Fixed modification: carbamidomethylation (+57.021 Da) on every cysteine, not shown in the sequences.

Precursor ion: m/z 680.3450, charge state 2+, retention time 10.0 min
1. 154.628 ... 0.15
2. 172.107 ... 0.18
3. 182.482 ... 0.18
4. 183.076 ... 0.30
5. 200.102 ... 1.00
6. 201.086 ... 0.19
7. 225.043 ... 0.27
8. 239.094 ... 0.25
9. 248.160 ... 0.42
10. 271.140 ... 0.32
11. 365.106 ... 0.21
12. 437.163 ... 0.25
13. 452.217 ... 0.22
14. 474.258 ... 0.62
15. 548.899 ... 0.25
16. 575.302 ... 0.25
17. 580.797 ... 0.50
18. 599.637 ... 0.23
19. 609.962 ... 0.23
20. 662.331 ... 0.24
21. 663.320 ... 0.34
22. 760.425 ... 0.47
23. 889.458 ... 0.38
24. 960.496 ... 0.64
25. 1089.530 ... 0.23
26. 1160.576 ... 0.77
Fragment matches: a2 172.107, b2-NH3 183.076, b2 200.102, int. AE 201.086, y2 248.160, b3 271.140, y4 474.258, y5 575.302, y11++ 580.797, y7 760.425, y8 889.458, y9 960.496, y10 1089.530, y11 1160.576
Best candidate: AQAEAEGKTPETK [90%]
Monoisotopic mass: 1358.6678 Da
Bond coverage: 8 of 12
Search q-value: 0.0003
Observed mass: 1358.675 Da
Stretches of unproven order: A1-Q2, G7-K8, P10-E11, T12-K13

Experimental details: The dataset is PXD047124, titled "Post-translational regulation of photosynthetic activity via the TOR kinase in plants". The analysed material came from Nicotiana benthamiana. Digestion protease: trypsin. Spectra were recorded on Q Exactive using HCD fragmentation.